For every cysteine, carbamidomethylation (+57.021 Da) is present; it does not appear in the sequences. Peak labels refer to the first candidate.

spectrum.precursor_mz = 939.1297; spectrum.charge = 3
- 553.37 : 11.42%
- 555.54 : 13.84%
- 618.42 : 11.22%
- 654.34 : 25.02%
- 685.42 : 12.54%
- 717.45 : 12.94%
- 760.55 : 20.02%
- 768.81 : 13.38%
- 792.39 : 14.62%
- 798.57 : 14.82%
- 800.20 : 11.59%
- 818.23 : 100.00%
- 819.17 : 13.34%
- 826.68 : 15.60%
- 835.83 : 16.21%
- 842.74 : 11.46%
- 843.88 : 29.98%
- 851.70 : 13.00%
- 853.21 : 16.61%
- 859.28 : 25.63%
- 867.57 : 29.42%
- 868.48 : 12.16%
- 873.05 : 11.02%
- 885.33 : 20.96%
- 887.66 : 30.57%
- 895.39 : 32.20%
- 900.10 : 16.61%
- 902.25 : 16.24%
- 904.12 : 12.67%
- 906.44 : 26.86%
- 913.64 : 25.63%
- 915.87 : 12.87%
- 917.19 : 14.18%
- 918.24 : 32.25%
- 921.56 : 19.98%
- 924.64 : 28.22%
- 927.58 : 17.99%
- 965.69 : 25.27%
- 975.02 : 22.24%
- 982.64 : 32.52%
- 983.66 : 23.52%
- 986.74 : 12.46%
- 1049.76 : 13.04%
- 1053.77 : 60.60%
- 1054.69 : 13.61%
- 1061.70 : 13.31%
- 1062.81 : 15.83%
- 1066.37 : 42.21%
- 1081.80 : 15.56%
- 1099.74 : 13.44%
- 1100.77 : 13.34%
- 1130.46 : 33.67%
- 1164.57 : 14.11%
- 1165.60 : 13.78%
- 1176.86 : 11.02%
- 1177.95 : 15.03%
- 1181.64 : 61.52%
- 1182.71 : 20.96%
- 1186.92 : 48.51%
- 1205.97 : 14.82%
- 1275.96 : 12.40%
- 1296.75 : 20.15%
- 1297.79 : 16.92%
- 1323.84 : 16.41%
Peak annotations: 553.37 y5, 654.34 y6, 685.42 b7, 760.55 b14^2+, 798.57 b8, 818.23 b15^2+, 859.28 y15^2+, 867.57 y8, 868.48 y8 isotope, 913.64 b9, 975.02 b18^2+, 982.64 y9, 983.66 y9 isotope, 1053.77 y10, 1054.69 y10 isotope, 1066.37 y19^2+, 1081.80 b20^2+, 1099.74 b11, 1130.46 y20^2+, 1181.64 y11, 1182.71 y11 isotope, 1186.92 y21^2+, 1205.97 b22^2+, 1296.75 y12, 1297.79 y12 isotope
Suggested sequence: VGMGVLKLDADKYEDQADNVTFGTTK
Confidence in the match: very high
PTMs: none
Theoretical neutral mass: 2814.3746 Da
Precursor error: -2.6 ppm
Matched intensity: 52%
Taxon: Trypanosoma brucei
Measured neutral mass: 2814.367 Da
Order not fixed by the main ion series: V1-V5, A10-D11, K12-E14, N19-V20, G23-K26

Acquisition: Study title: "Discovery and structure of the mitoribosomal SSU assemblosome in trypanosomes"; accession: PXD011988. Organism: Trypanosoma brucei brucei TREU927. Sample conditions: strain: TREU927; material: affinity-purified mitoribosomal small subunit assembly intermediate. The peptides come from proteins digested with trypsin. The data come from LTQ Orbitrap Elite. Fragment m/z values are accurate only to about 0.5.